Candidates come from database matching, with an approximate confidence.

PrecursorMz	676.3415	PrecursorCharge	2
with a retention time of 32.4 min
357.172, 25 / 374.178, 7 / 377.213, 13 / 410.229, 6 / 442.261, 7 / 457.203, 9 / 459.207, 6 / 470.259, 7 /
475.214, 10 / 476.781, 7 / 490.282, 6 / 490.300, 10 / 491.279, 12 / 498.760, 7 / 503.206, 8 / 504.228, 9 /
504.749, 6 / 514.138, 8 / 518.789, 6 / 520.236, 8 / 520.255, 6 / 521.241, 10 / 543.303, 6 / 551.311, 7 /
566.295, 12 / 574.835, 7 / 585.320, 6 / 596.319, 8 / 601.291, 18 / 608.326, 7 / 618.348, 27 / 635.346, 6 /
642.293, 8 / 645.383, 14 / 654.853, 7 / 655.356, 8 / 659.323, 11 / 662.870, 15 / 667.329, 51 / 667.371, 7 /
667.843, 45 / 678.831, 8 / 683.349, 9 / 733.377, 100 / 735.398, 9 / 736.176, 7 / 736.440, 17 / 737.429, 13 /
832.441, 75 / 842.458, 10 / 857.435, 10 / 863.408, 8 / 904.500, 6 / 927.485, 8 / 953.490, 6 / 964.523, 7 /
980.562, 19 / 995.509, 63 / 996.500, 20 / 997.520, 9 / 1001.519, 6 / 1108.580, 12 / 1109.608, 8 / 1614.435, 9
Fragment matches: b3 at 357.172; y3 at 377.213; y4 at 490.300; b4-NH3 at 503.206; b4 at 520.236; b5-H2O at 601.291; y5 at 618.348; precursor-H2O 2+ at 667.329; precursor-NH3 2+ at 667.843; y6 at 733.377; y7 at 832.441; y8 at 995.509; y9 at 1108.580
First choice: QDLYVDQLTTR (99%)
Modifications: none
Elemental formula: C58H94N16O21
Calculated monoisotopic mass: 1350.6779 Da
Mass error: -7.0 ppm
Share of listed intensity explained: 50%
Precursor neutral mass: 1350.668 Da

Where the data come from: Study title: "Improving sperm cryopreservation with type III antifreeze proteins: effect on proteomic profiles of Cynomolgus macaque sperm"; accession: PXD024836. Recorded for this sample: organism: Macaca fascicularis; material: sperm. Digestion was done with trypsin. Analysis was carried out on timsTOF Pro.